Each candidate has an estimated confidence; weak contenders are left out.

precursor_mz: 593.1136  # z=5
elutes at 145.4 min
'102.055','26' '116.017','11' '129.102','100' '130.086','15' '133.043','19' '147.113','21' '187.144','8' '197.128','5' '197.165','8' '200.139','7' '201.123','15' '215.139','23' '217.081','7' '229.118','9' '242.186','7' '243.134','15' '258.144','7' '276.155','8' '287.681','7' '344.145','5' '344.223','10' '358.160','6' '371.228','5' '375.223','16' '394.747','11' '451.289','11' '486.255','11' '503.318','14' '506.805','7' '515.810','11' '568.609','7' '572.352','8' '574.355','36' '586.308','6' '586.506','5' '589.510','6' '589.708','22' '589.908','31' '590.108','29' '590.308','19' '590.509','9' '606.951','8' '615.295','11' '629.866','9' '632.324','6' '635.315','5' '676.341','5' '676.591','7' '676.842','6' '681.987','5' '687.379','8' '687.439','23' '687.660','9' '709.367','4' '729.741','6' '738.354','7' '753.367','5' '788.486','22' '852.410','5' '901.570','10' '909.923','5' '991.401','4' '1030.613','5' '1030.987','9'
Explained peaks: y1 +K at 147.113 | y2 +E at 276.155 | y3 +V at 375.223 | y4 +K at 503.318 | y5 +A at 574.355 | y5^2 at 287.681 | y6 +L at 687.439 | y6^2 at 344.223 | y7 +T at 788.486 | y7^2 at 394.747 | y8 +L at 901.570 | y8^2 at 451.289 | y9 +E at 1030.613 | y9^2 at 515.810 | y10^2 +L at 572.352 | y11^2 +D at 629.866 | y12^2 +D at 687.379 | y19^3 at 729.741 | b2 +KL at 242.186 | b3 +E at 371.228 | b4 +D at 486.255 | b5 +E at 615.295 | b8 +C[+57.0215]SE at 991.401 | b12^2 at 738.354 | b14^2 +ID at 852.410 | b14^3 at 568.609 | b15^2 +D at 909.923 | b15^3 at 606.951 | b17^2 +LE at 1030.987 | b17^3 at 687.660 | y1-18 at 129.102 | y1-17 at 130.086 | y2-18 at 258.144 | y9-18^2 at 506.805 | p-18^5 at 589.510 | p-17^5 at 589.708 | internal LT-28 at 187.144 | internal LT-18 at 197.128 | internal AK at 200.139 | internal DI-28 at 201.123 | internal LT at 215.139 | internal SE at 217.081 | internal DI at 229.118 | internal LE at 243.134 | internal DID at 344.145 | internal LED at 358.160 | Imm-E at 102.055 | Imm-C(cam) at 133.043 | p-17^5 M+1 at 589.908 | p-17^5 M+2 at 590.108 | p-17^5 M+3 at 590.308
Leading candidate: KLEDEC[+57.0215]SELKKDIDDLELTLAKVEK - 99%
Modified residues: carbamidomethylation on C6
Backbone bonds with an ion: 19 of 24
Observed mass: 2960.532 Da
Residues the ladder does not order: K1-L2, S7-E8, L9-D12

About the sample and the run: In terms of species, the sample is from Homo sapiens. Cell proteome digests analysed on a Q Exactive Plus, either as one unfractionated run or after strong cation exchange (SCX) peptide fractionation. Sample details: method: strong cation exchange fractionation; extract: strong cation exchange peptide fraction; fraction: SCX fraction 5. The peptides result from digestion with trypsin. These are HCD spectra.